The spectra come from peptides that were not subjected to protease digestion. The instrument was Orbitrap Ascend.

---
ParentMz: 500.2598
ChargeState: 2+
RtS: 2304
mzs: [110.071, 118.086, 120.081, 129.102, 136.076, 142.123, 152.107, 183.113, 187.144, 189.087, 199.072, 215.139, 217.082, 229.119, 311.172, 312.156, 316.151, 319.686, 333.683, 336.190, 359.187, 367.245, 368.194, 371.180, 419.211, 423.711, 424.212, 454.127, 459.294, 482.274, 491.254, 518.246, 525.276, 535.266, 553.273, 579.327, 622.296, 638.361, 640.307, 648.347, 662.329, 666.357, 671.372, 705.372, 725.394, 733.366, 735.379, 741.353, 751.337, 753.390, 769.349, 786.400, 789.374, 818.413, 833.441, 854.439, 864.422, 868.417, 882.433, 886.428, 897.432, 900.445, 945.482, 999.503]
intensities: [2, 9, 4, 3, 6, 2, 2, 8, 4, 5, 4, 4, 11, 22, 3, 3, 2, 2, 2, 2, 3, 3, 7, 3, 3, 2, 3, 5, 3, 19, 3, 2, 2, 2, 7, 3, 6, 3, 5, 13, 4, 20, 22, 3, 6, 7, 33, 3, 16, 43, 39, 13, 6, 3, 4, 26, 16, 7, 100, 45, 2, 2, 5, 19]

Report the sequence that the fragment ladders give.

Precursor m/z 500.2598, charge 2+, neutral mass 998.505 Da.

The y series is read from the C-terminus and starts from water plus a proton (19.018):
y1 118.086: +99.068 = V
y? 518.246: +400.160 = a gap that this step does not resolve
y? 789.374: +271.128 = a gap, perhaps D + R
y? 886.428: +97.054 = P
From the final y ion to the full peptide (MH+): 113.08 = L/I

b ladder from the N-terminus, baseline proton = 1.007:
b? 367.245: +366.238 = a gap that this step does not resolve
b? 482.274: +115.029 = D
b? 579.327: +97.053 = P
b? 666.357: +87.030 = S
b? 753.390: +87.033 = S
b? 882.433: +129.043 = E
From the final b ion to the full peptide (MH+, water subtracted): 99.07 = V

Across the two ladders, b 367.245 to the complement of y 789.374: 156.10 = R

Assigned peptide LPRDPSSEV, theoretical mass 998.503 Da. Telling L from I takes more than these masses.

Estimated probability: 0.99
Peak annotations:
118.09 y1
189.09 internal SE-CO
199.07 internal SE-H2O
217.08 internal SE
229.12 y2-H2O
316.15 y3-H2O
333.68 b6^2
367.25 b3
368.19 b7-H2O^2
482.27 b4
491.25 parent-H2O^2
518.25 y5
553.27 internal PRDPS
579.33 b5
638.36 a6
640.31 internal PRDPSS
648.35 b6-H2O
666.36 b6
725.39 a7
735.38 b7-H2O
753.39 b7
789.37 y7
854.44 a8
864.42 b8-H2O
868.42 y8-H2O
882.43 b8
886.43 y8